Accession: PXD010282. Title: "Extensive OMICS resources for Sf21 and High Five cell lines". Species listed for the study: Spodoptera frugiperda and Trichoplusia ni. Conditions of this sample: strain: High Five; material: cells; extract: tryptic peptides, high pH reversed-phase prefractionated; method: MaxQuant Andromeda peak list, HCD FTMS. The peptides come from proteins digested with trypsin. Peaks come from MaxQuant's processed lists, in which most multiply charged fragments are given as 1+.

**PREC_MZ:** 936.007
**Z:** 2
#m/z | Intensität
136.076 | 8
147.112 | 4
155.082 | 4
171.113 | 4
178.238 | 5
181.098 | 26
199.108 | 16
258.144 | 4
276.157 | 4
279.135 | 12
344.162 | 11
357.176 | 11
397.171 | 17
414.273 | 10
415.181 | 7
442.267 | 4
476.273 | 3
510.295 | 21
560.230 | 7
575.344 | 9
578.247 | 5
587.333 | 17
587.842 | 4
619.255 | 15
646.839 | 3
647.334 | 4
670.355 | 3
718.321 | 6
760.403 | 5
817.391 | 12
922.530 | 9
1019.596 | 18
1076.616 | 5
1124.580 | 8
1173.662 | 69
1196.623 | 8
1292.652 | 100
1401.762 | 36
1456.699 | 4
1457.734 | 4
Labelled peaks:
y1 147.11
internal SGL 258.14
b4 357.18
y4 414.27
y11++ 510.30
y13++ 587.33
y10 922.53
y11 1019.60
y12 1076.62
y13 1173.66
y15 1401.76
b16 1457.73
Top candidate: GELGLPMPGPPGPSGLPGLK
Confidence: good
Mods: none | Bond coverage: 8 of 19 | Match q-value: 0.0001 | Neutral mass: 1869.999 Da | Order not fixed by the main ion series: G1-G4, P6-M7, P11-L16, P17-L19